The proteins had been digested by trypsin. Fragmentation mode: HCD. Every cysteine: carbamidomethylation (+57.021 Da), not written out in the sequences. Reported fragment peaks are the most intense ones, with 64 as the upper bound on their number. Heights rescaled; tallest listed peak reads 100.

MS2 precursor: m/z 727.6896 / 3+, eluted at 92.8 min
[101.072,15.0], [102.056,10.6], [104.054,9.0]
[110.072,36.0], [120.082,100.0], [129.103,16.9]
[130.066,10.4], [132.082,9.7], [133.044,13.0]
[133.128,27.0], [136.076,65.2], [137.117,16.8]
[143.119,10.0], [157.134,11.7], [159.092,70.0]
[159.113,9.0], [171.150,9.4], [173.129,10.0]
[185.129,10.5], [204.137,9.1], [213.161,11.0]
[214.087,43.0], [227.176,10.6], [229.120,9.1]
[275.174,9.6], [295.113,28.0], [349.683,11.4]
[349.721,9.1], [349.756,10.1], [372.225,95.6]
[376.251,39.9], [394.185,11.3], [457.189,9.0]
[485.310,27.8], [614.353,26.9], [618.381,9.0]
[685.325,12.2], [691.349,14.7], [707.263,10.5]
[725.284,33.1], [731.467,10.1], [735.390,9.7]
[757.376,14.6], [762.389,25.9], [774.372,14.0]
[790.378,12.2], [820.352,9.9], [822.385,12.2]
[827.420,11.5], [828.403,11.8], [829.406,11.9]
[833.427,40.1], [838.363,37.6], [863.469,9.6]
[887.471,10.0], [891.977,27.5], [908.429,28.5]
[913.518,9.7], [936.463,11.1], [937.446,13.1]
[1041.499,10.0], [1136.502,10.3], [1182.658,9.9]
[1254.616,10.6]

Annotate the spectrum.
204.137 y2+ | 275.174 y3+ | 372.225 y4+ | 485.310 y5+ | 614.353 y6+ | 913.518 y8+ | 295.113 b2+ | 394.185 b3+ | 725.284 b6+ | 838.363 b7+ | 937.446 b8+ | 129.103 y1-H2O+ | 828.403 y15-NH3++ | 707.263 b6-H2O+ | 774.372 b7-CH4SO+ | 820.352 b7-H2O+ | 213.161 internal IV | 229.120 internal DI | 102.056 imm E | 104.054 imm M | 120.082 imm F | 133.044 imm C(cam) | 159.092 imm W

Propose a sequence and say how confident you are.
FM[+15.9949]VDTDIVGCNWLELPAGK, 0.99

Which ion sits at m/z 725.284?
That peak, m/z 725.284, is b6+: the first 6 residues (FMVDTD), charge 1+.

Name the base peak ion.
m/z 120.082 is labelled imm F, which refers to the immonium ion of phenylalanine.